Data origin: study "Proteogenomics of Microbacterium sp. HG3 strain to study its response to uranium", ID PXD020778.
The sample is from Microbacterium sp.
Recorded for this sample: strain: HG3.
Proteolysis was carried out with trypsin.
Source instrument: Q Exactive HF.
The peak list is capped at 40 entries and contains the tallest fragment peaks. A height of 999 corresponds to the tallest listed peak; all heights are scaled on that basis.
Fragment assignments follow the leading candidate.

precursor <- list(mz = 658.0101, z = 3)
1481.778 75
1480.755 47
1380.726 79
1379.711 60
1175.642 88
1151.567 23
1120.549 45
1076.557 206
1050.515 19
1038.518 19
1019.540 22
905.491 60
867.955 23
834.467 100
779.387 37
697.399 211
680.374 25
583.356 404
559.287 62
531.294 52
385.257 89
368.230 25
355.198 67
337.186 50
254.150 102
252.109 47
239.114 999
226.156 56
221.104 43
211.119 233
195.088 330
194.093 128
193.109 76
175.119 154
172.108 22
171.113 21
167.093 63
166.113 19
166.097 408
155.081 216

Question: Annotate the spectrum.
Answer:
| m/z | ion |
|---|---|
| 175.119 | y1 +R |
| 385.257 | y3 +PL |
| 583.356 | y5 +PT |
| 697.399 | y6 +N |
| 834.467 | y7 +H |
| 905.491 | y8 +A |
| 1019.540 | y9 +N |
| 1076.557 | y10 +G |
| 1175.642 | y11 +V |
| 1379.711 | y13 +GF |
| 1480.755 | y14 +T |
| 239.114 | b2 +HT |
| 368.230 | y3-NH3 |
| 680.374 | y6-NH3 |
| 221.104 | b2-H2O |
| 779.387 | b8-H2O |
| 1050.515 | b11-NH3 |
| 1120.549 | b12-H2O |
| 211.119 | a2 |
| 155.081 | internal-PG |
| 252.109 | internal-HN |
| 254.150 | internal-PGV |
| 355.198 | internal-TPGV |
| 559.287 | internal-PGVTGF |
| 1380.726 | y13 M+1 |

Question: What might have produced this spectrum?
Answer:
- HTPGVTGFVGNAHNPTPLR, secure

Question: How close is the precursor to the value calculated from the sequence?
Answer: Referenced to the computed m/z of 658.0098, the error is +0.5 ppm.

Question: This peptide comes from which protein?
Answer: Transcription termination/antitermination protein NusG (nusG, A0A2T7WZ30, Microbacterium testaceum), residues 260 to 278; number of other genes with the same peptide: 1.